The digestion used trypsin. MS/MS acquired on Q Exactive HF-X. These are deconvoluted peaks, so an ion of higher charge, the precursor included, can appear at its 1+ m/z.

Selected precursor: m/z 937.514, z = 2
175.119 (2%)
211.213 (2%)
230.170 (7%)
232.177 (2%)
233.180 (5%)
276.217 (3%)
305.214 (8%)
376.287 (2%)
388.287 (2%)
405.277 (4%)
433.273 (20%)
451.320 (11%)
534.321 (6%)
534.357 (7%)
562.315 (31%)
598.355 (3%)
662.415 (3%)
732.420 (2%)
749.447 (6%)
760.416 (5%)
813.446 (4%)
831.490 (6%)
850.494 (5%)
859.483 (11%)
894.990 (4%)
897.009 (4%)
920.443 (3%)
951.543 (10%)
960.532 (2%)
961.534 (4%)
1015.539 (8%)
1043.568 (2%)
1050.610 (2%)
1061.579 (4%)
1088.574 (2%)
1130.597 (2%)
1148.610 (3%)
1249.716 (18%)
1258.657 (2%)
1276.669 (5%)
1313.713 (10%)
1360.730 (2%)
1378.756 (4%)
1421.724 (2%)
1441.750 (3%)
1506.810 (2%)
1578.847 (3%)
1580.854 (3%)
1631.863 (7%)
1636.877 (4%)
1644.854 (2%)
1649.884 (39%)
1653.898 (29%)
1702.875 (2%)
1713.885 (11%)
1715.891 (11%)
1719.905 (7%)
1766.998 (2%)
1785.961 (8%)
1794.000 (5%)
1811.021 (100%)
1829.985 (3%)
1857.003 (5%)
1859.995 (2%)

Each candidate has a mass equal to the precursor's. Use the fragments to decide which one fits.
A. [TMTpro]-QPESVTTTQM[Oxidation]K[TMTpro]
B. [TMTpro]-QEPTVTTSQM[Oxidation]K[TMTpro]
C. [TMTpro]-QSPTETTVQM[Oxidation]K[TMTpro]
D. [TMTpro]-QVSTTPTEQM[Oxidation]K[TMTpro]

The answer is B, [TMTpro]-QEPTVTTSQM[Oxidation]K[TMTpro]. Matched fragment ions of the b and y series: 6 for A, 13 for B, 6 for C and 6 for D.

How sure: 0.99
Peak annotations: 305.214: whole tag | 405.277: a(1) | 433.273: b(1) | 451.320: y(1) | 534.321: a(2) | 534.357: y(2)-CH4SO | 562.315: b(2) | 598.355: y(2) | 662.415: y(3)-CH4SO | 732.420: a(4) | 749.447: y(4)-CH4SO | 760.416: b(4) | 813.446: y(4) | 831.490: a(5) | 850.494: y(5)-CH4SO | 859.483: b(5) | 951.543: y(6)-CH4SO | 960.532: b(6) | 1015.539: y(6) | 1043.568: b(7)-H2O | 1050.610: y(7)-CH4SO | 1061.579: b(7) | 1130.597: b(8)-H2O | 1148.610: b(8) | 1258.657: b(9)-H2O | 1276.669: b(9) | 1441.750: y(10)